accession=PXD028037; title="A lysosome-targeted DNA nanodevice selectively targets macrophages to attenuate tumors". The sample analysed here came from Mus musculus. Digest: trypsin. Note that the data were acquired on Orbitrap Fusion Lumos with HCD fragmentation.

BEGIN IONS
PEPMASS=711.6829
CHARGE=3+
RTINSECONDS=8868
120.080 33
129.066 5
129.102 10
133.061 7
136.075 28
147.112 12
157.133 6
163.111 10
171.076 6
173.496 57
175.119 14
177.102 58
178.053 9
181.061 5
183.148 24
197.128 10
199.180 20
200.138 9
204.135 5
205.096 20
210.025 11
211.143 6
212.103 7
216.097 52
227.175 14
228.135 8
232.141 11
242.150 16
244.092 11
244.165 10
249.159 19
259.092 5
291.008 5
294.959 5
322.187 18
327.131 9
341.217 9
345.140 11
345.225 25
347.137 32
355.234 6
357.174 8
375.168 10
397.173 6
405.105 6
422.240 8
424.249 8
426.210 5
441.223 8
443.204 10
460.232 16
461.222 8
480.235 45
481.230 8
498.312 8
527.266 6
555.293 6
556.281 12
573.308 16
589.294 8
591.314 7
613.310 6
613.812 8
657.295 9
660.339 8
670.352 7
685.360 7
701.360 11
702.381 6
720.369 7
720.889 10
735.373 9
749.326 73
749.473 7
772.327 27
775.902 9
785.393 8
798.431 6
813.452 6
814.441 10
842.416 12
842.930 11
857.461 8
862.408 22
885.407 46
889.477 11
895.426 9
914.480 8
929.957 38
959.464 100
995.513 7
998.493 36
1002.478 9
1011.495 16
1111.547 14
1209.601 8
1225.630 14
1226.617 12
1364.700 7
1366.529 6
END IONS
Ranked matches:
1. TNMLLQLDGSTPIC[Carbamidomethyl]EDIGR 99%
Formula: C88H149N25O32S2 | Calculated monoisotopic mass: 2132.0242 Da | Error: +1.3 ppm | Explained intensity: 32% | Cleavages seen: 12 of 18 | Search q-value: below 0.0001 | Source protein: Mitochondrial-processing peptidase subunit beta (Pmpcb, Q9CXT8) | Location: 406-424 | Taxon: Mus musculus
Assignments:
ion	m/z
y1	175.119
b2	216.097
y2	232.141
y3	345.225
b3	347.137
internal-LLQ	355.234
internal-QLD	357.174
y6 2+	375.168
internal-C[Carbamidomethyl]ED	405.105
y8 2+	480.235
b5-H2O	555.293
b5-NH3	556.281
b5	573.308
y5	589.294
b6	701.360
y6	749.326
b7	814.441
y7	862.408
y8	959.464